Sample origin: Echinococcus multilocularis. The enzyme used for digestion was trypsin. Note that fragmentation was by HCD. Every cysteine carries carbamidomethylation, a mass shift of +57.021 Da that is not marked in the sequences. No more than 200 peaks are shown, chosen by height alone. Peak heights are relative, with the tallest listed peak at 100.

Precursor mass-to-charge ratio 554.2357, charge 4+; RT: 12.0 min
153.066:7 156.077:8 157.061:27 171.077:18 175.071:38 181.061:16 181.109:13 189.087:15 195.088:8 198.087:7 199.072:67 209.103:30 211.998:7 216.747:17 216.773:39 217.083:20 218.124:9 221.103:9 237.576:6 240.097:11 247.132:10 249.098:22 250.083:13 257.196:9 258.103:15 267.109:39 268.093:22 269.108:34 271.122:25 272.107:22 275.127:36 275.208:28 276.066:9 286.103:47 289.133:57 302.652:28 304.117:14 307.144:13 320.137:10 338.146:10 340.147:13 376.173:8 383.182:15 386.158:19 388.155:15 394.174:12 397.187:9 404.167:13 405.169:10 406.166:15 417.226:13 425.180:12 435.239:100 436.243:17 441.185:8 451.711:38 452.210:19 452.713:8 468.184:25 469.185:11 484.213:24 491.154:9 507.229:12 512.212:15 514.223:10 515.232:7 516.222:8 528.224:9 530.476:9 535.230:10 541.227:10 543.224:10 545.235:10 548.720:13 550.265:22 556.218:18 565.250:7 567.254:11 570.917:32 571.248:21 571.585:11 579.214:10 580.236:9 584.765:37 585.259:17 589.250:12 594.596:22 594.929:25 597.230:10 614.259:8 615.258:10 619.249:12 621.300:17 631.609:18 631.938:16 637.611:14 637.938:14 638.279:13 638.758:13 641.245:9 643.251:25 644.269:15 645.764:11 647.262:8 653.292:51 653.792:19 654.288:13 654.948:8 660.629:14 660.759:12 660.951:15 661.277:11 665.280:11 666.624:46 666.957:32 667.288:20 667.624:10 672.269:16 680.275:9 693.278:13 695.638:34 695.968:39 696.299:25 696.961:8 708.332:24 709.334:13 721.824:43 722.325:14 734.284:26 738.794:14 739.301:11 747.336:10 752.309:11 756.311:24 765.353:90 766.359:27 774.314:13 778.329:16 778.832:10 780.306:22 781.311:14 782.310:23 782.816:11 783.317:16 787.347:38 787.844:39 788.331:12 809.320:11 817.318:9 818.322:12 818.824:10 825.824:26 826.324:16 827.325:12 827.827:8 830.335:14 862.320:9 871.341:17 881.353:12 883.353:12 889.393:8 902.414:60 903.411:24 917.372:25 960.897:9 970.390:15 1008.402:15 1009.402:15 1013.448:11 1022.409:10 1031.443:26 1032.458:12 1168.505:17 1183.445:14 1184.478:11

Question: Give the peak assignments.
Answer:
- 275.208: y2
- 435.239: y3
- 218.124: y3^2
- 550.265: y4
- 621.300: y5
- 708.332: y6
- 765.353: y7
- 383.182: y7^2
- 902.414: y8
- 451.711: y8^2
- 1031.443: y9
- 1168.505: y10
- 584.765: y10^2
- 653.292: y11^2
- 721.824: y12^2
- 787.347: y13^2
- 570.917: y14^3
- 594.596: y15^3
- 637.611: y16^3
- 666.624: y17^3
- 695.638: y18^3
- 217.083: b2
- 304.117: b3
- 641.245: b6
- 257.196: y2-H2O
- 417.226: y3-H2O
- 747.336: y7-H2O
- 1013.448: y9-H2O
- 507.229: y9-H2O^2
- 778.329: y13-H2O^2
- 199.072: b2-H2O
- 286.103: b3-H2O
- 881.353: b16-H2O^2
- 189.087: a2
- 157.061: SS-H2O internal
- 175.071: SS internal
- 181.109: AH-CO internal
- 195.088: HG internal
- 209.103: AH internal
- 247.132: HH-CO internal
- 249.098: HE-H2O internal
- 267.109: HE internal
- 269.108: HM internal
- 275.127: HH internal
- 276.066: DC internal
- 289.133: CK internal
- 320.137: EAH-H2O internal
- 338.146: EAH internal
- 340.147: AHM internal
- 386.158: HHE-H2O internal
- 404.167: HHE internal
- 406.166: HMH internal
- 425.180: SEAH internal
- 469.185: EAHM internal
- 541.227: HHHE internal
- 543.224: HMHH internal
- 436.243: y3 M+1
- 452.210: y8^2 M+1
- 452.713: y8^2 M+2
- 571.248: y14^3 M+1
- 571.585: y14^3 M+2
- 594.929: y15^3 M+1
- 653.792: y11^2 M+1
- 666.957: y17^3 M+1
- 667.288: y17^3 M+2
- 667.624: y17^3 M+3
- 695.968: y18^3 M+1
- 696.299: y18^3 M+2
- 709.334: y6 M+1
- 722.325: y12^2 M+1
- 766.359: y7 M+1
- 778.832: y13-H2O^2 M+1
- 787.844: y13^2 M+1
- 903.411: y8 M+1

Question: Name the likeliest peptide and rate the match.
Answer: (+42.01)-SSSEAHMHHHEHGSADCKK (0.99)

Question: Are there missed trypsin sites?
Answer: The count is 1, after K18.